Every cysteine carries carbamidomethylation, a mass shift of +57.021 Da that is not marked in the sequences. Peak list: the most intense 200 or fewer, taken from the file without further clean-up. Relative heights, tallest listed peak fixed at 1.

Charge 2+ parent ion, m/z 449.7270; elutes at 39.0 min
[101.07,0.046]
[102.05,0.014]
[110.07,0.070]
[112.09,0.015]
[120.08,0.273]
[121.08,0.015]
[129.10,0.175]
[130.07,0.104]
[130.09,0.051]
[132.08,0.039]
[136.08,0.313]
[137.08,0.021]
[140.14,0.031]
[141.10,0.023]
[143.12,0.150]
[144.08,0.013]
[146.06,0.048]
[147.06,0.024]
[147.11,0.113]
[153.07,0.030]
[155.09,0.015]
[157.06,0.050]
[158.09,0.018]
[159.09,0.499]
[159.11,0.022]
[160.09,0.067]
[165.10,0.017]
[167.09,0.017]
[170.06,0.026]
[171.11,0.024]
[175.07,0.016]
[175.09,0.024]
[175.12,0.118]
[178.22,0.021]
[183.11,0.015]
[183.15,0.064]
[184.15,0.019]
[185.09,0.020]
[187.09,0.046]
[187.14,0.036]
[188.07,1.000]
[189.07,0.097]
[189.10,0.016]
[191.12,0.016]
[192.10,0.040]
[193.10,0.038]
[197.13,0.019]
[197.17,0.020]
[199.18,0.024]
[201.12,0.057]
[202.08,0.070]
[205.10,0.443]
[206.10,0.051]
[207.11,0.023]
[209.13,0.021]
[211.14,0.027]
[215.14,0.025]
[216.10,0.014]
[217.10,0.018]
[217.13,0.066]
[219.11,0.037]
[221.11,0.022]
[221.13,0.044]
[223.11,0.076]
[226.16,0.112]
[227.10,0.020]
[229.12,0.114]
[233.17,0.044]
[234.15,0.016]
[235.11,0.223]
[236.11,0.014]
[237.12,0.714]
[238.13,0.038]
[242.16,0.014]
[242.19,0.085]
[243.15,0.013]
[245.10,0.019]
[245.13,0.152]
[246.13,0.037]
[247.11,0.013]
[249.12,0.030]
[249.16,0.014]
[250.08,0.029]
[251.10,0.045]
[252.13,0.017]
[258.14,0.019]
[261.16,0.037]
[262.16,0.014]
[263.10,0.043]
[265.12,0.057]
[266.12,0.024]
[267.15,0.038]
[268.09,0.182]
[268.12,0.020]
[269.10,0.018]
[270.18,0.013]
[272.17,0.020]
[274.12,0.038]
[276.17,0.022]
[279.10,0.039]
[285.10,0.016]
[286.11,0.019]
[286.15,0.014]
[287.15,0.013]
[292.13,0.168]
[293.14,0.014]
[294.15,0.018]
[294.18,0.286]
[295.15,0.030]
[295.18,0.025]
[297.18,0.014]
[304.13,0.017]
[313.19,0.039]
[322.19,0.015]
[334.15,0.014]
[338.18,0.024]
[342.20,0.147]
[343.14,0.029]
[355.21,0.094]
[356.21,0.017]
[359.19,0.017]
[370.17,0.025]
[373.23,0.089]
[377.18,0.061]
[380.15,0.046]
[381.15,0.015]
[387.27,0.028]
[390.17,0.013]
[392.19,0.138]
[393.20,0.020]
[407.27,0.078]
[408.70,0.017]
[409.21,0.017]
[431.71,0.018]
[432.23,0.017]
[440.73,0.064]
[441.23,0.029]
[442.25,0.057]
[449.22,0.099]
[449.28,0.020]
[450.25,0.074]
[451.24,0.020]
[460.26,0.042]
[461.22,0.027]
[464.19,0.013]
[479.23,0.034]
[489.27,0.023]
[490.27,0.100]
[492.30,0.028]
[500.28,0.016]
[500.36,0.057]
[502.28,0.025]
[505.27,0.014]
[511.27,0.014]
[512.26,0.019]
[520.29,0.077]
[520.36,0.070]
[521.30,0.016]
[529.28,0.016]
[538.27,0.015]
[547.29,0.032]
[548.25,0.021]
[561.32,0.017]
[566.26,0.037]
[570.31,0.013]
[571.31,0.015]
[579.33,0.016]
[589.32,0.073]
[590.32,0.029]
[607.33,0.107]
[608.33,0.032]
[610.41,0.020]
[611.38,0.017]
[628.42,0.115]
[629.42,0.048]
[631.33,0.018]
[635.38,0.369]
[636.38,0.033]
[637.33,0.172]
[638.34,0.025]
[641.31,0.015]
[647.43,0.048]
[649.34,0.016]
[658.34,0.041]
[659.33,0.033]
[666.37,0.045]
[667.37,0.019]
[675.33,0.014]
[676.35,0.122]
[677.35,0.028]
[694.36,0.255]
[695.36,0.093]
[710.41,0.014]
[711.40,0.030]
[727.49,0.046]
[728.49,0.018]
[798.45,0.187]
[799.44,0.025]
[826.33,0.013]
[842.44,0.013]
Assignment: KPFFSSW
Match confidence: confident
Modifications: none; Elemental formula: C46H59N9O10; Precursor mass error: +1.1 ppm; Matched intensity: 24%; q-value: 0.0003; Protein's organism: Homo sapiens; Measured neutral mass: 897.439 Da
Peak identities: 120.08 [imm(F)], 121.08 [imm(F) 13C], 159.09 [imm(W)], 160.09 [imm(W) 13C], 187.09 [y1-H2O], 205.10 [y1], 206.10 [y1 13C], 209.13 [b2-NH3], 226.16 [b2], 252.13 [b4-NH3^2+], 274.12 [y2-H2O], 292.13 [y2], 293.14 [y2 13C], 355.21 [b3-H2O], 373.23 [b3], 479.23 [int PFFS], 492.30 [a4], 502.28 [b4-H2O], 520.29 [b4], 521.30 [b4 13C], 566.26 [int PFFSS], 579.33 [a5], 589.32 [b5-H2O], 590.32 [b5-H2O 13C], 607.33 [b5], 608.33 [b5 13C], 666.37 [a6], 667.37 [a6 13C], 676.35 [b6-H2O], 694.36 [b6], 695.36 [b6 13C]

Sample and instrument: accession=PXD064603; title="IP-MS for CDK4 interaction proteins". Organism(s): Homo sapiens. Conditions of this sample: strain: HEK-293T; material: cells; genotype: Flag empty vector; treatment: anti-Flag immunoprecipitation; time: 48 h after transfection; extract: Flag M2-agarose pull-down, SDS-PAGE. The protease used was trypsin. Precursors were fragmented using HCD; instrument: Orbitrap Fusion Lumos.